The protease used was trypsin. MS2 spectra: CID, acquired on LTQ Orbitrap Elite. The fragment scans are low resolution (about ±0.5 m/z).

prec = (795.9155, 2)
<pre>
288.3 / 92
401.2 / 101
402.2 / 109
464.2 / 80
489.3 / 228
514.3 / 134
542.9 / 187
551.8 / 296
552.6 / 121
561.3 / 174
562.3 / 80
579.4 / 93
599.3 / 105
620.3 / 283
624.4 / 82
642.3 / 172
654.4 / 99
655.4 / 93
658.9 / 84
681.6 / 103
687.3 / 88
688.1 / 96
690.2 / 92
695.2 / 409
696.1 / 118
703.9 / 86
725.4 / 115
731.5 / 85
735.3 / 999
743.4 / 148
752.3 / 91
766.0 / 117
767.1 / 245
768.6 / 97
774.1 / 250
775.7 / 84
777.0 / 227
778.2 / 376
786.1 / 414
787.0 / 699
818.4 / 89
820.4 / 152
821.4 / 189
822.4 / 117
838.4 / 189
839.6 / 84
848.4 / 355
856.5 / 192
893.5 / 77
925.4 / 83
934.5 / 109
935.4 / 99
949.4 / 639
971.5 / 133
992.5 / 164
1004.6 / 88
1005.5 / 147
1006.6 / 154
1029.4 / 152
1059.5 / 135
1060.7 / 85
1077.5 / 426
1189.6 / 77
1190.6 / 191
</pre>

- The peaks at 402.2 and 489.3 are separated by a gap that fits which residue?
  Spacing 87.1 -> serine (S), residue mass 87.0.

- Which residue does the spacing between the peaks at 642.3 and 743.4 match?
  Subtraction gives 101.1, which matches the residue mass of threonine (T) (101.0).

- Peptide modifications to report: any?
  Modifications to report: none.

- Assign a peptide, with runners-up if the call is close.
  IASELQTIDMSNIR
Match confidence: very strong, 99%
Could also be: -

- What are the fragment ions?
  288.3: y2
401.2: b4
402.2: y3
489.3: y4
514.3: b5
620.3: y5
624.4: b6-H2O
642.3: b6
703.9: y12²⁺
725.4: b7-H2O
735.3: y6
743.4: b7
787.0: parent-H2O²⁺
838.4: b8-H2O
839.6: b8-H2O M+1
848.4: y7
856.5: b8
949.4: y8
971.5: b9
1059.5: y9-H2O
1077.5: y9
1189.6: b11
1190.6: y10

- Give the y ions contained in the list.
  y2, y3, y4, y5, y6, y7, y8, y9, y10 and y12.

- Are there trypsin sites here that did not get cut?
  Zero.

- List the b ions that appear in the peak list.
  b4, b5, b6, b7, b8, b9 and b11.